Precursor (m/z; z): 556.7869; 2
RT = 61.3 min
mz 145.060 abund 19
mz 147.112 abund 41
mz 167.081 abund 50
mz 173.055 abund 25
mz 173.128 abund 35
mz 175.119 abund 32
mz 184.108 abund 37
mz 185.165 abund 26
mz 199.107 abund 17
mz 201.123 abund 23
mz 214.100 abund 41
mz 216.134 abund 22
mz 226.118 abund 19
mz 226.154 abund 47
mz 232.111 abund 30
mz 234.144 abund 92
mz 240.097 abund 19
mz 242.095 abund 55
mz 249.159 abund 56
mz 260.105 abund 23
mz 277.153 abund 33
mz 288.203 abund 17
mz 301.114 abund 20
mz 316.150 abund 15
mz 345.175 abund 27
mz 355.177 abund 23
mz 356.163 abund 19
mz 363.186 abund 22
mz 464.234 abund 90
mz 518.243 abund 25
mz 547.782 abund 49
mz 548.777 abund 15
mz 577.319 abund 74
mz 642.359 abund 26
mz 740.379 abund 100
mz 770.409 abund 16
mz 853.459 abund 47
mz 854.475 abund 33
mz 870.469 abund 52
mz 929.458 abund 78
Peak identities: 147.11 [y1] | 216.13 [y2-H2O] | 232.11 [a2] | 234.14 [y2] | 242.10 [b2-H2O] | 249.16 [int(IY-CO)] | 260.11 [b2] | 277.15 [int(IY)] | 345.18 [y3-H2O] | 355.18 [b3-H2O] | 356.16 [b3-NH3] | 363.19 [y3] | 464.23 [y4] | 518.24 [b4-H2O] | 547.78 [precursor-H2O^2+] | 577.32 [y5] | 740.38 [y6] | 853.46 [y7]
Best match: QMIYLTESK, 99%
Mods: none; Calculated mass: 1111.5583 Da; Precursor mass error: +0.8 ppm; Cleavages seen: 7 of 8; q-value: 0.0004; Neutral mass: 1111.559 Da

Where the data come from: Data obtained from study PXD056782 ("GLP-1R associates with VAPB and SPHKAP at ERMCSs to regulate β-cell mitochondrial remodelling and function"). The material is from Rattus norvegicus. The study asks how the activated GLP-1 receptor in pancreatic beta cells links to mitochondrial remodelling. Anti-FLAG co-immunoprecipitates from rat INS-1 832/3 cells stably expressing SNAP/FLAG-tagged human GLP-1R were analysed by label-free LC-MS/MS to define receptor interactors under vehicle versus brief agonist stimulation. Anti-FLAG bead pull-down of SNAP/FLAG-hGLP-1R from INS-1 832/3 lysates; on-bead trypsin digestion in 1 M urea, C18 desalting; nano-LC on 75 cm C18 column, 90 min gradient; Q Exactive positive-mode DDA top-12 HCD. The sample: material: beta cell line (insulinoma cells); extract: anti-FLAG co-immunoprecipitate, on-bead tryptic digest. The protein sample was treated with trypsin for digestion. Instrument and fragmentation method: Q Exactive, HCD.